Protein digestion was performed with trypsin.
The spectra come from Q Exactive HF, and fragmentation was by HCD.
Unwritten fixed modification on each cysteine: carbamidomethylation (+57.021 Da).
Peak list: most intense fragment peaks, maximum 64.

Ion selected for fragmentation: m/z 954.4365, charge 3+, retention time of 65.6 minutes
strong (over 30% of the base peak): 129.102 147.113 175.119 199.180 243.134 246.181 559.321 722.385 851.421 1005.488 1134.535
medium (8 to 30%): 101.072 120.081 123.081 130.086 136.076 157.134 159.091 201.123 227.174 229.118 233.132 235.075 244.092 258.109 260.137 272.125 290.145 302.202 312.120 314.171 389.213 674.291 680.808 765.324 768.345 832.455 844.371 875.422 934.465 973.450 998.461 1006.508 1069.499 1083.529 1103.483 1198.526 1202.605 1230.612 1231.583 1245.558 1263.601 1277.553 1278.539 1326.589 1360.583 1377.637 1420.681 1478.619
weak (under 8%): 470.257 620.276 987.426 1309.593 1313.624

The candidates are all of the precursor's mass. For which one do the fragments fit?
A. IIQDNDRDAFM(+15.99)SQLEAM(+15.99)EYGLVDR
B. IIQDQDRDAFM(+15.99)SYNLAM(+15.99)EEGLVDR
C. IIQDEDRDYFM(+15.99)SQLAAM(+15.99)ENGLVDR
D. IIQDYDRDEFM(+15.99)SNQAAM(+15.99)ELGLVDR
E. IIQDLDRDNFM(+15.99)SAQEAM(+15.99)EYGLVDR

E
Matched b and y fragment ions: 11 for A, 6 for B, 7 for C, 7 for D and 15 for E.

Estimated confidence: 99%
Ions assigned:
- 199.180: a2
- 175.119: y1
- 722.385: y6
- 559.321: y5
- 1134.535: y10-CH4SO
- 851.421: y7
- 389.213: y3
- 120.081: immonium F
- 101.072: immonium Q
- 290.145: y2
- 227.174: b2
- 136.076: immonium Y
- 934.465: y8-CH4SO
- 1230.612: b10
- 1198.526: y10
- 1069.499: y9
- 229.118: int(DL)
- 258.109: int(QE)
- 1202.605: a10
- 201.123: int(DL-CO)
- 244.092: int(QD)
- 1377.637: b11
- 998.461: y8
- 1326.589: y11
- 680.808: b11-NH3^2
- 1083.529: b9
- 235.075: int(M(+15.99)S)
- 1309.593: y11-NH3
- 470.257: b4